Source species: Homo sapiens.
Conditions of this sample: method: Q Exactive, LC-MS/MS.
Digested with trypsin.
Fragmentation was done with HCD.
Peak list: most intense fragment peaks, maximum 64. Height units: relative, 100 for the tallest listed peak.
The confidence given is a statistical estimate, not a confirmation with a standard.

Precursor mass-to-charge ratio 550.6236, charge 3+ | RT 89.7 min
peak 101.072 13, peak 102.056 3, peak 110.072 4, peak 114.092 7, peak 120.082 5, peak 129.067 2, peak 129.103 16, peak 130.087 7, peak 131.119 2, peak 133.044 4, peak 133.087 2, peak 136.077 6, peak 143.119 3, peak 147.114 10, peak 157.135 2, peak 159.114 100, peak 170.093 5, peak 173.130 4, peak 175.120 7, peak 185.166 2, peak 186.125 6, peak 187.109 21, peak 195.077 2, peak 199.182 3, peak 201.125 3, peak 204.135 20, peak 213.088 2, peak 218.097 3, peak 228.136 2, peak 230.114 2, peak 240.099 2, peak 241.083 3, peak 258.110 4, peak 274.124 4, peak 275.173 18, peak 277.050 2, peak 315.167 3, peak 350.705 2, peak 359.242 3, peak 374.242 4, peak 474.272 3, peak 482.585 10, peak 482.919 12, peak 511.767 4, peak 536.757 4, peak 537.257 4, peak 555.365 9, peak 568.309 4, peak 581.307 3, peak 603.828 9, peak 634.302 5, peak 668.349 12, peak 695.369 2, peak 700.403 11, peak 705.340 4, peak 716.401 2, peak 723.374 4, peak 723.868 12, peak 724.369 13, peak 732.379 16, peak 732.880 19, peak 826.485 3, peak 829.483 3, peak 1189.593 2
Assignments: 147.114 [y1 +K], 204.135 [y2 +G], 275.173 [y3 +A], 374.242 [y4 +V], 511.767 [y9^2], 568.309 [y10^2 +L], 603.828 [y11^2 +A], 668.349 [y12^2 +E], 732.379 [y13^2 +Q], 187.109 [b2 +SV], 315.167 [b3 +Q], 723.868 [b13^2], 129.103 [y1-H2O], 130.087 [y1-NH3], 186.125 [y2-H2O], 723.374 [y13-H2O^2], 159.114 [a2], 129.067 [internal AG], 228.136 [internal VQ], 230.114 [internal QE-CO], 240.099 [internal QE-H2O], 258.110 [internal QE], 101.072 [imm(Q)], 102.056 [imm(E)], 120.082 [imm(F)], 133.044 [imm(C(cam))], 724.369 [b13^2 isotope], 732.880 [y13^2 isotope]
Matches:
- SVQEALRFGC(+57.02)QVAGK: 99%
Modifications: carbamidomethylation on C10; Elemental formula: C70H116N22O22S; Calculated mass: 1648.8355 Da; Precursor error: +8.1 ppm; Cleavages seen: 9 of 14; Organism: Homo sapiens; Order not fixed by the main ion series: S1-V2, R7-Q11